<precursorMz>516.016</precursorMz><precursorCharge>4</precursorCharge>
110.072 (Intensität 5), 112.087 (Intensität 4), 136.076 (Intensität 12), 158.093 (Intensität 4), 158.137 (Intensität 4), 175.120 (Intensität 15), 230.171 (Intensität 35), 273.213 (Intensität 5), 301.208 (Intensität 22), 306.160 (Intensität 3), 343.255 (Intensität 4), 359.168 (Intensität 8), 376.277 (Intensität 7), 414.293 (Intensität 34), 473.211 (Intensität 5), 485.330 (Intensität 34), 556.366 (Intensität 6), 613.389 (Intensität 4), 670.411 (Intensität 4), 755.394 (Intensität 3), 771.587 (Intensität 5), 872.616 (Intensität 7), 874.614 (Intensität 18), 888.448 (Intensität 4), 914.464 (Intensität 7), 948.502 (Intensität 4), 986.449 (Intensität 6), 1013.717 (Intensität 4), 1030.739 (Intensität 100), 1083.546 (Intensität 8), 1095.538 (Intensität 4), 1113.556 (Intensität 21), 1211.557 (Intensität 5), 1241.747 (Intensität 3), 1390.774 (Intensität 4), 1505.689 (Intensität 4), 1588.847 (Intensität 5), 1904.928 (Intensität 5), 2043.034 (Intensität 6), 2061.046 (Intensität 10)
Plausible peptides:
1. (tmt)-ALAAGGYDVEK(tmt)NNSR with a calcium ion in place of two protons (+37.947 Da) (unlocalised) 90%
From protein: Histone H1.5 (H1-5, P16401) | Residues: 68-82 | Taxon: Homo sapiens | Observed mass: 2060.035 Da
Peak labels: tag ion (230.17); b3 (485.33); b2 (414.29); b1 (301.21); y7 (1113.56); y1 (175.12); immonium Y (136.08); precursor (2061.05); y3-17 (359.17); b4 (556.37); y4-17 (473.21); y8-17 (1211.56); a1 (273.21); b6 (670.41); y7-18 (1095.54); y1-17 (158.09); immonium R-17 (112.09); b5 (613.39); y11 (1505.69); b8 (948.50)

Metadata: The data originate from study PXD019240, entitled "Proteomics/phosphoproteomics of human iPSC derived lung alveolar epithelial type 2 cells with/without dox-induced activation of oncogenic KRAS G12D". The specimen is from Homo sapiens. Recorded for this sample: strain: iPSC line with NKX2-1 GFP and SFTPC tdTomato reporters; material: iPSC-derived alveolar epithelial type 2 cells; genotype: doxycycline-inducible KRAS G12D in AAVS1; extract: whole proteome; tmt mix: doxycycline vs vehicle. The proteins underwent trypsin digestion. The mass spectrometer was Q Exactive HF-X. Note that fragments of known charge are reported as if singly charged.